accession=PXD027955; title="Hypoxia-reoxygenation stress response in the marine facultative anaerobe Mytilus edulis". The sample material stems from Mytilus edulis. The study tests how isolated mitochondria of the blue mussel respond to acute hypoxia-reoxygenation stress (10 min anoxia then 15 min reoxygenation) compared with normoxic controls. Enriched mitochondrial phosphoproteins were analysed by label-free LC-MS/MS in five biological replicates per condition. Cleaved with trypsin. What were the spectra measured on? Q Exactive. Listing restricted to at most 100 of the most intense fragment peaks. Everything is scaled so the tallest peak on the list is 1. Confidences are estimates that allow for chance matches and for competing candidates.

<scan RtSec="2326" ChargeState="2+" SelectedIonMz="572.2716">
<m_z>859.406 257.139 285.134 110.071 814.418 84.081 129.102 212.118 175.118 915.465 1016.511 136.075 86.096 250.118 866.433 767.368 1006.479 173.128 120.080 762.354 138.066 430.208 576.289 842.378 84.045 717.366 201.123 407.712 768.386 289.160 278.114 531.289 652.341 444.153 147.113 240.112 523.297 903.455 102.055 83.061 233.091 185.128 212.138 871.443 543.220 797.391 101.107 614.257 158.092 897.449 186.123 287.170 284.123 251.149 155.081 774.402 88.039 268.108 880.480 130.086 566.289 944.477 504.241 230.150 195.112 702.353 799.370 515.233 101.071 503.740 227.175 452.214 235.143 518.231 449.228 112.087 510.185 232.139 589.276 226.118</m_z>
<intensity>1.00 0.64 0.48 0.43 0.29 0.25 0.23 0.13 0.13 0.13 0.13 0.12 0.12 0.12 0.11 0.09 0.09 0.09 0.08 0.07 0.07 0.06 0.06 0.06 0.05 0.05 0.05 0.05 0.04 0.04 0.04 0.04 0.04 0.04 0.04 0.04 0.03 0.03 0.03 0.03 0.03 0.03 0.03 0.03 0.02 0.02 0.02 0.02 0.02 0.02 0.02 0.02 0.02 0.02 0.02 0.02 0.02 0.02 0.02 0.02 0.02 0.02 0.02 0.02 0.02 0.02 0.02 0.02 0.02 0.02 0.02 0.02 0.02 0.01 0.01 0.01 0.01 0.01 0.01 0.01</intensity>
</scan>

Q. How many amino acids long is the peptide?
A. It has 10 residues.

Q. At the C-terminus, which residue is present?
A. R = arginine.

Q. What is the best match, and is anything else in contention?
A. {"HFPGEC(cam)VAAR": "99%"}

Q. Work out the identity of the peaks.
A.
y1+ 175.12
y5+ 576.29
y7+ 762.35
y8+ 859.41
y8++ 430.21
y9+ 1006.48
y9++ 503.74
b2+ 285.13
y1-NH3+ 158.09
y8-NH3+ 842.38
a2+ 257.14
int. PG 155.08
int. PGE 284.12
int. PGEC(cam) 444.15
int. PGEC(cam)V 543.22
int. PGEC(cam)VA 614.26
imm. E-H2O 84.05
imm. E 102.06
imm. H 110.07
imm. R-NH3 112.09
imm. F 120.08
y9++ iso1 504.24
Likely co-fragmented peptide: KTTPWLENR [z=2] - b2+ 230.15, y2+ 289.16, y4+ 531.29, y5+ 717.37, y6+ 814.42, y7+ 915.47, y8+ 1016.51